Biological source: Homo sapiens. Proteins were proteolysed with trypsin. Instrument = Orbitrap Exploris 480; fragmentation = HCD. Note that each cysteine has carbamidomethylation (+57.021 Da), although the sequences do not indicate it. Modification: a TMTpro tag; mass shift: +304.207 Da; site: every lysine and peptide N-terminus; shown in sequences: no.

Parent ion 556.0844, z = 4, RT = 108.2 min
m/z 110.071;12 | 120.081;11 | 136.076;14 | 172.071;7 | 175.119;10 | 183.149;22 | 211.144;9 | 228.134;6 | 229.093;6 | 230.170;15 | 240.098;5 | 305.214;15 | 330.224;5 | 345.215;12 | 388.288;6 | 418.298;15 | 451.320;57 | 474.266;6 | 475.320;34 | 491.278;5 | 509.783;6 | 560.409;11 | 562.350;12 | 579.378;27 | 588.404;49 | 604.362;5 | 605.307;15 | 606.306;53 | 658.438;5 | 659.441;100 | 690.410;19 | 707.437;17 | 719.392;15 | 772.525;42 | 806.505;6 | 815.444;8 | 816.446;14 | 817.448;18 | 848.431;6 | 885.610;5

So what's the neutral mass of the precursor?
2220.308 Da, obtained as 4 × (m/z − 1.00728).

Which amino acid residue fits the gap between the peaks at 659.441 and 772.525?
The residue mass of leucine or isoleucine (L/I) is 113.084, which matches the gap of 113.084.

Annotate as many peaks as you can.
451.320 [y1 +K]; 579.378 [y2 +Q]; 707.437 [y3 +Q]; 806.505 [y4 +V]; 418.298 [b1 +L]; 475.320 [b2 +G]; 588.404 [b3 +I]; 659.441 [b4 +A]; 772.525 [b5 +I]; 885.610 [b6 +L]; 562.350 [y2-NH3]; 690.410 [y3-NH3]; 560.409 [a3]; 172.071 [internal NG]; 228.134 [internal LN]; 229.093 [internal NGG]; 305.214 [cleaved tag]

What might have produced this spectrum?
#1 LGIAILNGGNSTVQQK [0.99]
Probably mixed in: ADDLEPIMELGR, charge 3, m/z 554.96; its peaks: 175.119 [y1]; 474.266 [y4]; 491.278 [b2]; 605.307 [y5]; 606.306 [b3]; 719.392 [b4]; 815.444 [y7]; 848.431 [b5]